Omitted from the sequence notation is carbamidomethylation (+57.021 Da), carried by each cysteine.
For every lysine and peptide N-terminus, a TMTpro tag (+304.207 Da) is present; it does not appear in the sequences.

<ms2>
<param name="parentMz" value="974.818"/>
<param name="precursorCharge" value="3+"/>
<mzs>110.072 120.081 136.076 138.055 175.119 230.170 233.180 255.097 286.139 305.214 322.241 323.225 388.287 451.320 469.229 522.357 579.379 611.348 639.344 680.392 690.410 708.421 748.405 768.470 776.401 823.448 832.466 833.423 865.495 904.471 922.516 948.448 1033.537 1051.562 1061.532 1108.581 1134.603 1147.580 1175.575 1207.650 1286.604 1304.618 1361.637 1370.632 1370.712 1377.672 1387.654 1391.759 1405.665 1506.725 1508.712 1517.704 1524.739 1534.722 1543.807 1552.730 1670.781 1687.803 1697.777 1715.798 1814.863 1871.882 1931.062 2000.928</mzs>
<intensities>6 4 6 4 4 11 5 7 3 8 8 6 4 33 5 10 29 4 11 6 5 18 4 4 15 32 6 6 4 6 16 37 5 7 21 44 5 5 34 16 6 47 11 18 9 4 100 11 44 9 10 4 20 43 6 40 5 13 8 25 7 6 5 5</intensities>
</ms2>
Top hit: NGYHGDLNETFYVGEVDEGAK
Confidence: 99%
Mods: only the fixed ones | Molecular formula: C117[13C]14H194N28[15N]4O43 | Share of listed intensity explained: 82% | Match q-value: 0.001 | Source protein: Methionine aminopeptidase (METAP1, A0A9F5IPY8) | Precursor neutral mass: 2921.432 Da | Order not shown by the fragments: N1-Y3
Fragment ions: 110.07 immonium H; 120.08 immonium F; 136.08 immonium Y; 286.14 internal GDL; 305.21 tag ion; 451.32 y1; 522.36 y2; 579.38 y3; 611.35 a3; 639.34 b3; 690.41 y4-18; 708.42 y4; 748.41 a4; 776.40 b4; 823.45 y5; 833.42 b5; 922.52 y6; 948.45 b6; 1033.54 a7; 1051.56 y7; 1061.53 b7; 1108.58 y8; 1147.58 a8; 1175.58 b8; 1207.65 y9; 1286.60 b9-18; 1304.62 b9; 1370.71 y10; 1377.67 a10; 1387.65 b10-18; 1405.67 b10; 1524.74 a11; 1534.72 b11-18; 1552.73 b11; 1687.80 a12; 1697.78 b12-18; 1715.80 b12; 1814.86 b13; 1871.88 b14; 2000.93 b15

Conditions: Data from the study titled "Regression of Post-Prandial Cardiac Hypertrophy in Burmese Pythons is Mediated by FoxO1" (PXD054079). The sample originates from Python bivittatus. Recorded for this sample: material: heart ventricle tissue; mixed: pooled feeding timepoints (TMT multiplex). Digestion: trypsin. Note that the instrument was Q Exactive HF-X. The peak lists were processed by MaxQuant, which moves fragments of known charge to their 1+ m/z.